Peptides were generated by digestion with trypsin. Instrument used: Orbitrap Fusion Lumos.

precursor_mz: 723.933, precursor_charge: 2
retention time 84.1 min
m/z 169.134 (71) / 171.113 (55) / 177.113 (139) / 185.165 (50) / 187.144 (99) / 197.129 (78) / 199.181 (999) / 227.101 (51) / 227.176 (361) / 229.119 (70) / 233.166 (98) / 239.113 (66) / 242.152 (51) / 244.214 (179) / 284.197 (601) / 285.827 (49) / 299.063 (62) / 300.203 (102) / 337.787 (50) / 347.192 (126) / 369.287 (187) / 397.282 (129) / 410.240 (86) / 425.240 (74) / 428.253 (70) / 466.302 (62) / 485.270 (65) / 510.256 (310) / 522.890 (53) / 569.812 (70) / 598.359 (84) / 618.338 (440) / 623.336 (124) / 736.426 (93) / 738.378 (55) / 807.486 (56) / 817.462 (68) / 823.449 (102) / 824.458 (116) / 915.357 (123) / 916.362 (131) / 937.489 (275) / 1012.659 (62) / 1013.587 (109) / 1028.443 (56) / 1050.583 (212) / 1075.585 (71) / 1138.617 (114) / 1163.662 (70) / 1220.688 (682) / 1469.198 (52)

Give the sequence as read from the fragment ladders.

The neutral mass is 1445.851 Da for the 2+ precursor at m/z 723.933.

The y-ion series, read from the C-terminus, with a start of 19.018 (water plus a proton):
y? 347.192: +328.174 = residues not identified by this step
y? 510.256: +163.064 = Y
y? 623.336: +113.080 = L/I
y? 736.426: +113.090 = L/I
y? 823.449: +87.023 = S
y? 937.489: +114.040 = N
y? 1050.583: +113.094 = L/I
y? 1163.662: +113.079 = L/I
y? 1220.688: +57.026 = G
Intact peptide (MH+) less the final y ion: 226.17 = tentatively L/I + L/I

b ladder (N-terminus first), start = proton (1.007):
b2 227.176: +226.169 = tentatively L/I + L/I
b3 284.197: +57.021 = G
b4 397.282: +113.085 = L/I

From these steps alone: <gap 226.169>GLLNSLLY<gap 328.174>. L stands for leucine or isoleucine, which have the same mass.

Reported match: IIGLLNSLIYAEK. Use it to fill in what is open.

Gap 226.169 -> II (226.168)
Gap 328.174 -> AEK (328.175)
Peptide mass: 1445.849 Da (calculated).

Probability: 99%
Peak labels: {"171.113": "IG internal", "199.181": "a2+", "227.176": "b2+", "284.197": "b3+", "347.192": "y3+", "369.287": "a4+", "397.282": "b4+", "428.253": "LLNS internal", "510.256": "y4+", "623.336": "y5+", "736.426": "y6+", "807.486": "b8-NH3+", "823.449": "y7+", "937.489": "y8+", "1050.583": "y9+", "1163.662": "y10+", "1220.688": "y11+"}